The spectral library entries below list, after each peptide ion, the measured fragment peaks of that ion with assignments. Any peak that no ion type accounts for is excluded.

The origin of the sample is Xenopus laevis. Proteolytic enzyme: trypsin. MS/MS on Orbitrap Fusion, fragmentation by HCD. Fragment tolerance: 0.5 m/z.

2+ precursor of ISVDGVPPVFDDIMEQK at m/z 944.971
(129.19 92)(y1-H2O) (183.13 45)(b2-H2O) (201.08 52)(b2) (272.09 128)(a3) (282.17 52)(b3-H2O) (300.11 70)(b3)
(454.24 135)(b5-H2O) (535.19 47)(y4) (553.25 77)(b6-H2O) (611.27 43)(y10 2+) (659.88 546)(y11 2+) (763.24 46)(y6)
(1025.47 92)(y8) (1026.44 57)(y8 iso1) (1221.53 119)(y10) (1300.63 44)(y11-H2O) (1301.64 50)(y11-NH3) (1318.62 999)(y11)
(1319.61 709)(y11 iso1)
Conf.: 99%

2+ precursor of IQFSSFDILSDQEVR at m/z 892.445
(175.07 260)(y1) (225.16 366)(b2-NH3) (242.09 999)(b2) (389.18 179)(b3) (403.32 147)(y3) (531.25 352)(y4)
(646.28 134)(y5) (733.23 605)(y6) (734.35 269)(y6 iso1) (846.33 538)(y7) (847.41 200)(y7 iso1) (959.48 367)(y8)
(960.45 235)(y8 iso1) (1074.42 554)(y9) (1075.59 349)(y9 iso1) (1221.59 387)(y10) (1222.54 136)(y10 iso1) (1308.70 508)(y11)
(1309.69 221)(y11 iso1) (1395.69 480)(y12) (1396.72 448)(y12 iso1) (1542.66 727)(y13) (1543.67 825)(y13 iso1)
Conf.: 99%

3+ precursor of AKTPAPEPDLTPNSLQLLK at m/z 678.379
(129.05 933)(y1-H2O) (147.11 469)(y1) (200.27 263)(b2) (301.17 152)(b3) (456.89 469)(y8 2+) (907.35 200)(b9)
(912.58 999)(y8) (913.52 237)(y8 iso1) (1020.63 209)(b10) (1121.59 152)(b11)
Conf.: 99%

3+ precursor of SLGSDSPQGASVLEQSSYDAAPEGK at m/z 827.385
(129.12 254)(y1-H2O) (136.13 316)(Y immonium) (173.10 239)(a2) (201.16 170)(b2) (204.13 209)(y2) (240.18 127)(b3-H2O)
(258.05 196)(b3) (333.19 92)(y3) (345.12 89)(b4) (430.17 999)(y4) (431.11 307)(y4 iso1) (501.26 209)(y5)
(572.26 267)(y6) (600.42 120)(b13 2+) (687.28 218)(y7) (772.53 240)(b16 2+) (900.39 162)(b10) (969.41 218)(b11-H2O)
(1024.44 407)(y10) (1025.40 255)(y10 iso1) (1068.49 125)(y21 2+ or b12-H2O) (1086.63 199)(b12) (1152.64 195)(y11)
Conf.: 99%

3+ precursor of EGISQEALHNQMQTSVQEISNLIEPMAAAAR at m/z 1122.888
(175.04 158)(y1) (258.15 168)(b5 2+) (540.30 150)(b10 2+) (604.29 163)(b11 2+) (687.26 999)(y7) (688.27 363)(y7 iso1)
(734.05 146)(b13 2+) (816.33 821)(y8) (817.27 327)(y8 iso1) (819.06 231)(b15-H2O 2+) (929.44 978)(y9) (930.49 459)(y9 iso1)
(965.41 185)(b9) (1042.56 258)(y10) (1219.82 415)(b22 2+) (1243.62 845)(y12) (1244.58 569)(y12 iso1) (1320.65 161)(b12-H2O)
(1338.54 451)(b12) (1356.78 315)(y13) (1357.71 272)(y13 iso1) (1613.73 268)(y15)
Conf.: 99%